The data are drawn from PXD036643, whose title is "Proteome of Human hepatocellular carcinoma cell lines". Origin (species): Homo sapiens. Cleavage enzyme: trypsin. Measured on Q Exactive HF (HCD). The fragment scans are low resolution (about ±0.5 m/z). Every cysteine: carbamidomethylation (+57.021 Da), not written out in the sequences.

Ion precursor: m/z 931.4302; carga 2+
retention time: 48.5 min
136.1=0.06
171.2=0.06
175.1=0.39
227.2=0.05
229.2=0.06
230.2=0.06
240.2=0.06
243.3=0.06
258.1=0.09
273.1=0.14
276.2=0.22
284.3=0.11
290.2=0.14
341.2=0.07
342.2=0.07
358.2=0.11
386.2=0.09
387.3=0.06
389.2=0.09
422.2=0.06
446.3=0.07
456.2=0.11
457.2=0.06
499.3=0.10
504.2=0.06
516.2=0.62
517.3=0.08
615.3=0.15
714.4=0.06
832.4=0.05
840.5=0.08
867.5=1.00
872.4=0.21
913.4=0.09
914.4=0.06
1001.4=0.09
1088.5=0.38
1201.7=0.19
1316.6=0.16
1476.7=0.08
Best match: SGAGLCDISEGTVVPEDR
Estimated probability: 99%
Modified residues: only the fixed ones | Theoretical neutral mass: 1860.8524 Da | Precursor mass error: -3.5 ppm | Cleavages seen: 12 of 17 | Source protein: Syntaxin-binding protein 5 (STXBP5, Q5T5C0) | Residues: 692-709 | Cleavage: one end was not made by the enzyme
Interpreted peaks: 175.1 [y1 +R]; 290.2 [y2 +D]; 516.2 [y4 +PE]; 615.3 [y5 +V]; 714.4 [y6 +V]; 872.4 [y8 +GT]; 1001.4 [y9 +E]; 1088.5 [y10 +S]; 1201.7 [y11 +I]; 1316.6 [y12 +D]; 1476.7 [y13 +C]; 273.1 [b4]; 386.2 [b5 +L]; 499.3 [y4-NH3]; 358.2 [a5]; 517.3 [y4+i]